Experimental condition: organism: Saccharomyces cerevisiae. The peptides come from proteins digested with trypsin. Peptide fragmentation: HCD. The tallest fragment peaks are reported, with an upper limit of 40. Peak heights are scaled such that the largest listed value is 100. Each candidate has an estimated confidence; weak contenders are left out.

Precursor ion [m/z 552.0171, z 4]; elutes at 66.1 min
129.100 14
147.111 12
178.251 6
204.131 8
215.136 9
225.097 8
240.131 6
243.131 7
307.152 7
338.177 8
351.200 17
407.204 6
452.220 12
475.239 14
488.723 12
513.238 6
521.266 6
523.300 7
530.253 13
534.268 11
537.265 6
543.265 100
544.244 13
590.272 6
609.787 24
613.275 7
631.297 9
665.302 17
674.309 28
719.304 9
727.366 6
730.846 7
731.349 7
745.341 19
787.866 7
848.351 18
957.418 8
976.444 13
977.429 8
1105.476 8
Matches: {"KGESQTNIEIEKEEDWNR": 0.99}
Modifications: none
Formula: C92H145N27O36
Theoretical neutral mass: 2204.0346 Da
Precursor mass error: +2.1 ppm
Intensity explained: 50%
Cleavages seen: 11 of 17
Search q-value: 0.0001
Observed mass: 2204.039 Da
Order not fixed by the main ion series: K1-Q5, W16-R18
Marked peaks:
215.136 → internal-IE-CO
243.131 → internal-IE
307.152 → b6-H2O++
475.239 → y3
488.723 → y7++
513.238 → b5-NH3
530.253 → b5
544.244 → y8-H2O++
590.272 → y4
609.787 → y9++
631.297 → b6
665.302 → y10-H2O++
674.309 → y10++
719.304 → y5
730.846 → y11++
731.349 → y11++ isotope
745.341 → b7
787.866 → y12++
848.351 → y6
976.444 → y7
1105.476 → y8